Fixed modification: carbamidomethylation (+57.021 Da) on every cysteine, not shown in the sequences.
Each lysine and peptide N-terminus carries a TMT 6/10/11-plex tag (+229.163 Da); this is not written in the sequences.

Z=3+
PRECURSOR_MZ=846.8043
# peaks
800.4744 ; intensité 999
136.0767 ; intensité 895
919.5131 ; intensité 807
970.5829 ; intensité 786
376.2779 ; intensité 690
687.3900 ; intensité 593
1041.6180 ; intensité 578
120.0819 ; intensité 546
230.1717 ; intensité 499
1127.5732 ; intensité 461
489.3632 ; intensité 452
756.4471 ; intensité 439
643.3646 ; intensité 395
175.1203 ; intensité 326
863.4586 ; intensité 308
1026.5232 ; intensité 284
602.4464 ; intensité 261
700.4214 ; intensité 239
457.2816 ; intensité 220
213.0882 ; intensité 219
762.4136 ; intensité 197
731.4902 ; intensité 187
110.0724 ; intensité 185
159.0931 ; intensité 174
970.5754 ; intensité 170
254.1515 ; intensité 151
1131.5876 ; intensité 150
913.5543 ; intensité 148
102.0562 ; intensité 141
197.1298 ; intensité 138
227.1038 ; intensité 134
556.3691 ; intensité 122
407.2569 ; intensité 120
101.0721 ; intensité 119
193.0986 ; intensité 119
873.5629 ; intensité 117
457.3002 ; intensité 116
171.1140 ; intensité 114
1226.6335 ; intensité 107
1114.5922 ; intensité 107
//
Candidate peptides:
1. EVTQIIGAVATVTYTSSGATALR [almost certain]
Formula: C108[13C]4H189N28[15N]O37
Monoisotopic mass: 2537.3904 Da
Share of listed intensity explained: 45%
Backbone bonds with an ion: 11 of 22
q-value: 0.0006
From protein: Pyruvate kinase (pyk2, Q0K5R1)
Residues: 363-385
Species: Cupriavidus necator
Assigned peaks: 800.4744 = b5, 136.0767 = imm(Y), 687.3900 = b4, 1041.6180 = b8, 230.1717 = tag ion, 1127.5732 = y11, 175.1203 = y1, 863.4586 = y9, 1026.5232 = y10, 762.4136 = y8, 970.5754 = b7, 913.5543 = b6, 102.0562 = imm(E), 101.0721 = imm(Q), 1226.6335 = y12

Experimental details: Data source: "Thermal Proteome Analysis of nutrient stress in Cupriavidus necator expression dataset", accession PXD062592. The sample was prepared from Cupriavidus necator H16. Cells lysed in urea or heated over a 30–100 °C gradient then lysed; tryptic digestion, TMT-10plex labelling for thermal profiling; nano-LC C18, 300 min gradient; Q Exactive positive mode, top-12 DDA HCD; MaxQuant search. Experimental condition: strain: H16; material: cells. The digesting enzyme was trypsin. Instrument = Q Exactive. These are deconvoluted peaks, so an ion of higher charge, the precursor included, can appear at its 1+ m/z.